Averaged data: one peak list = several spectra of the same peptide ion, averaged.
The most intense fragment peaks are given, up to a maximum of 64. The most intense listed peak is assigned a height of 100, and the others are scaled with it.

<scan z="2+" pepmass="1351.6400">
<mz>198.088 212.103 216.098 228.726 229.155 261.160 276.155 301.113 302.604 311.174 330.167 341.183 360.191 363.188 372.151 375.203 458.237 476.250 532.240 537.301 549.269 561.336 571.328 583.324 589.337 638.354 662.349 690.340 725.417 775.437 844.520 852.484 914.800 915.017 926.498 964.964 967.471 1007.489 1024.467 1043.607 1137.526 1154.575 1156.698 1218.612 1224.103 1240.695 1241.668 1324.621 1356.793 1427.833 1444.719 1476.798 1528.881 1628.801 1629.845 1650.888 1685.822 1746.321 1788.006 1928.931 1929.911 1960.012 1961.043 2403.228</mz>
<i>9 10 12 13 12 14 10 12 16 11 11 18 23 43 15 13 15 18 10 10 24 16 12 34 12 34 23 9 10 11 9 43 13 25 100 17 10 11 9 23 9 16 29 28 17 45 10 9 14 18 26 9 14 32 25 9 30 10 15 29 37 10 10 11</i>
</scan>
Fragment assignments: 276.155 y2 +EK, 363.188 y3 +S, 549.269 y4 +W, 662.349 y5 +L, 775.437 y6 +I, 261.160 b2 +FL, 375.203 b3 +N, 476.250 b4 +T, 589.337 b5 +L, 1154.575 b10, 532.240 y4-NH3, 458.237 b4-H2O, 571.328 b5-H2O, 1137.526 b10-NH3, 561.336 a5
Candidates:
- FLNTLYTM[Oxidation]GPSPEPN[Deamidated]M[Oxidation]TILWSEK (prob. 90%)
Modified residues: oxidation on M8, deamidation on N15 and oxidation on M16
Chemical formula: C122H184N26O39S2
Matched intensity: 20%
Cleavages seen: 10 of 22
Order taken from the database: F1-L2, Y6-P10, S11-T17, E22-K23

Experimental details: Sampled organism(s): Escherichia coli. Fragmentation used: HCD.